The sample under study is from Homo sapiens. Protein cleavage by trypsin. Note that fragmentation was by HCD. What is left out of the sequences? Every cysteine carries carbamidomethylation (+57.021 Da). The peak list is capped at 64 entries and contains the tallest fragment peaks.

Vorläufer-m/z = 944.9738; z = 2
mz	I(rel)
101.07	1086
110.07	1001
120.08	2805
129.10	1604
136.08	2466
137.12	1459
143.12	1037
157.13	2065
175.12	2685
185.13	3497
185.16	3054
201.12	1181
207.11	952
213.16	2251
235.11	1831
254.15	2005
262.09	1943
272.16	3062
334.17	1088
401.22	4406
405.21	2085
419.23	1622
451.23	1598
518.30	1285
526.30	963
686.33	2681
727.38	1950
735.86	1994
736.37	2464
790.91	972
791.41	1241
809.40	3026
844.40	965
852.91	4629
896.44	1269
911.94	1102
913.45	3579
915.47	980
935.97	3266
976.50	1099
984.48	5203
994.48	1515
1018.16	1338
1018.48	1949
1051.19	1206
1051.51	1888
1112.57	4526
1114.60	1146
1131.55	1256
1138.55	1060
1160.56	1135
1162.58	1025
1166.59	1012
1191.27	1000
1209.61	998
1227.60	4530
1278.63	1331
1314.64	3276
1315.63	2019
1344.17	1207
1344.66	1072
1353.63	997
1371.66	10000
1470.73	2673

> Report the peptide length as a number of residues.
17 residues in total.

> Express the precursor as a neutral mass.
With 1.00728 as the proton mass, (m/z − 1.00728) × 2 = 1887.933 Da.

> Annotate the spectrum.
y1 at 175.12, y3 at 451.23, y5 at 727.38, y7 at 913.45, y8 at 984.48, y9 at 1112.57, y10 at 1227.60, y11 at 1314.64, y12 at 1371.66, y12^2+ at 686.33, y13 at 1470.73, y13^2+ at 735.86, y14^2+ at 809.40, y15^2+ at 852.91, b2 at 185.13, b3 at 272.16, b4 at 419.23, b5 at 518.30, b10 at 976.50, b12 at 1162.58, y10-H2O at 1209.61, y12-H2O at 1353.63, y15-NH3^2+ at 844.40, b3-H2O at 254.15, b4-H2O at 401.22, a2 at 157.13, parent-H2O^2+ at 935.97, internal IS at 201.12, internal SF-CO at 207.11, internal SF at 235.11, internal SFV at 334.17, imm F at 120.08, imm Y at 136.08, y13^2+ isotope at 736.37

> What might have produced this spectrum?
AISFVGSN(+0.98)KAGEYIFER, probability 0.90

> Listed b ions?
b2, b3, b4, b5, b10 and b12.

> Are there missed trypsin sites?
1 missed: after K9.

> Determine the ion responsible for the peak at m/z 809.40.
The signal at m/z 809.40 is annotated y14^2+: the last 14 residues (FVGSNKAGEYIFER), charge 2+.